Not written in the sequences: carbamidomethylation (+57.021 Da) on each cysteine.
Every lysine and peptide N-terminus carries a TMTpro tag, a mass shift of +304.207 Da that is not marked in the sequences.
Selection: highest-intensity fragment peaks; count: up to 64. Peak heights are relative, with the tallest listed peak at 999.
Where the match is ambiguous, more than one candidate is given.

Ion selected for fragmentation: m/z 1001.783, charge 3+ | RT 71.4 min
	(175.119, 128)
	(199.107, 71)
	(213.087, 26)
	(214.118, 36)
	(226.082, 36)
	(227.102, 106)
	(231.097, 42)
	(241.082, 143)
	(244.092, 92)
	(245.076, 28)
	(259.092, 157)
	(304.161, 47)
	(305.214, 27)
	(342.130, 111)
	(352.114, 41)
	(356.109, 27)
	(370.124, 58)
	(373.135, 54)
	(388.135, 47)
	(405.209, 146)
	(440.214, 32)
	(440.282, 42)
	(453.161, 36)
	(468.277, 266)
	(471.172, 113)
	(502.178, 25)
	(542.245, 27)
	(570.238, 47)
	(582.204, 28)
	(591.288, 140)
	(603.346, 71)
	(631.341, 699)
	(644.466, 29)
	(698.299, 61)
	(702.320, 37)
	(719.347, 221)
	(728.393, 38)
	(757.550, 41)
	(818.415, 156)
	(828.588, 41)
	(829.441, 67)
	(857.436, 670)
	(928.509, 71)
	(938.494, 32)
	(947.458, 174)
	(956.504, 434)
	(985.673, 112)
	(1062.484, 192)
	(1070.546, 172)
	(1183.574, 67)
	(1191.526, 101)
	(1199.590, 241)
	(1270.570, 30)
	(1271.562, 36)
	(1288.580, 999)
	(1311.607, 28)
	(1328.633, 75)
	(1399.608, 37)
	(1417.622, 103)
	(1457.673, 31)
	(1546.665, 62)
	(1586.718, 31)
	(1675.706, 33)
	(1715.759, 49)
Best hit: YYPEVNEEEEEPEDEVQWTER (high, 99%)
Modified residues: only the fixed ones
Molecular formula: C125[13C]7H188N28[15N]2O50
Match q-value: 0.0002
From protein: Kinesin-like protein KIF1A (Kif1a, F1M4A4)
Taxon: Rattus norvegicus
Precursor neutral mass: 3002.327 Da
Order not shown by the fragments: none
Peaks accounted for:
175.119,y1
199.107,internal PE-CO
213.087,internal TE-H2O
214.118,internal VN
226.082,internal NE-H2O
227.102,internal PE
231.097,internal TE
241.082,internal EE-H2O
244.092,internal NE
245.076,internal ED
259.092,internal EE
304.161,y2
305.214,intact tag
342.130,internal PED
370.124,internal EEE-H2O
373.135,internal NEE
388.135,internal EEE
405.209,y3
440.214,internal PEVN
440.282,a1
468.277,b1
471.172,internal EPED
502.178,internal NEEE
570.238,internal PEDEV
591.288,y4
603.346,a2
631.341,b2
698.299,internal PEVNEE
702.320,y5-NH3
719.347,y5
728.393,b3
818.415,y6
829.441,a4
857.436,b4
928.509,a5
938.494,b5-H2O
947.458,y7
956.504,b5
1062.484,y8
1070.546,b6
1191.526,y9
1199.590,b7
1270.570,y10-H2O
1271.562,y10-NH3
1288.580,y10
1311.607,b8-NH3
1328.633,b8
1399.608,y11-H2O
1417.622,y11
1457.673,b9
1546.665,y12
1586.718,b10
1675.706,y13
1715.759,b11

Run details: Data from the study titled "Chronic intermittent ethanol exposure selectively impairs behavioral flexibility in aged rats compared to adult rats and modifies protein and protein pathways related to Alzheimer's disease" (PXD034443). Organism of origin: Rattus norvegicus. Experimental condition: material: hippocampus; time: young adult (8 weeks old at start); tmt mix: ethanol gavage and water gavage rats; fraction: 24. Enzyme used for proteolysis: trypsin. Spectra from Q Exactive HF.